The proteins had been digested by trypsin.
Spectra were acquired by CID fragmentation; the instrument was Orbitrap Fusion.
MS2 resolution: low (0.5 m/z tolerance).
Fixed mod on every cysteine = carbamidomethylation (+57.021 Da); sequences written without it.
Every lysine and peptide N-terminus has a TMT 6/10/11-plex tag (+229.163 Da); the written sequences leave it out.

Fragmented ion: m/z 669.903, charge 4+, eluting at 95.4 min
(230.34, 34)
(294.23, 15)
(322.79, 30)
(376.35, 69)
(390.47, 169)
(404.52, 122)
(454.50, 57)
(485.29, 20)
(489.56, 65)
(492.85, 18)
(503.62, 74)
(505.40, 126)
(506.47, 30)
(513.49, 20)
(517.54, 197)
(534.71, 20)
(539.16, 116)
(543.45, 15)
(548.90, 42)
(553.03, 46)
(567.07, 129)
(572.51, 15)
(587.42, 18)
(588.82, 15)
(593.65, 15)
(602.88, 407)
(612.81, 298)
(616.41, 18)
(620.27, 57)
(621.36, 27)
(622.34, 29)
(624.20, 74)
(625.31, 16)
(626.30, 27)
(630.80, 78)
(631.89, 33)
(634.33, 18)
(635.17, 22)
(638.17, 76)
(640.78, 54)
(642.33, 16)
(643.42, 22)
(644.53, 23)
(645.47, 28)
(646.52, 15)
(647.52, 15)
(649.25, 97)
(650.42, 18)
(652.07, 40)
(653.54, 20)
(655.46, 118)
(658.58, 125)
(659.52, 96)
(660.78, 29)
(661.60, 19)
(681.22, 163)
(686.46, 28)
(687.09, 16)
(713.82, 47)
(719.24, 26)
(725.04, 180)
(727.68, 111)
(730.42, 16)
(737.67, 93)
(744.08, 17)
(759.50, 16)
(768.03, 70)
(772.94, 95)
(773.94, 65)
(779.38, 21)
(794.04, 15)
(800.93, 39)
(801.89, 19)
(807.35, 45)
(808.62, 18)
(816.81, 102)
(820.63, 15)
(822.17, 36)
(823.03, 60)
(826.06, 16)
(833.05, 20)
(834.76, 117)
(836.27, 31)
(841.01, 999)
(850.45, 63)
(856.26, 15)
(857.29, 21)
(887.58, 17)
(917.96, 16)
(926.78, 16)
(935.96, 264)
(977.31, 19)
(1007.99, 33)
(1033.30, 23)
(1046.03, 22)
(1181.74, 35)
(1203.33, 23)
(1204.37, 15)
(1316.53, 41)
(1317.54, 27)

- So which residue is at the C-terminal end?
  It is lysine (K).

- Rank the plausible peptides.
  KGYPEVALHFVKDEK [firm]

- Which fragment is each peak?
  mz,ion
612.81,y6^2+
935.96,y12^2+
517.54,b5^2+
725.04,b13^3+
681.22,y7^2+
567.07,b6^2+
505.40,y2
404.52,b3^2+
539.16,y5^2+
727.68,b9^2+
772.94,y9^2+
737.67,y8^2+
376.35,y1
850.45,b11^2+
620.27,y3
800.93,b10^2+
506.47,y2 13C
322.79,b2^2+
621.36,y3 13C
644.53,b2

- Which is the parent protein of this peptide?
  Coatomer subunit alpha (COPA, P53621), residues 632 to 646.

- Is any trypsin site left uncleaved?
  The missed-cleavage count is 2, with no cut after K1 and K12.

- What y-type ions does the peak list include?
  y1, y2, y3, y5, y6, y7, y8, y9 and y12.

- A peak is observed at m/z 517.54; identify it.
  m/z 517.54 is b5^2+: the first 5 residues (KGYPE), charge 2+.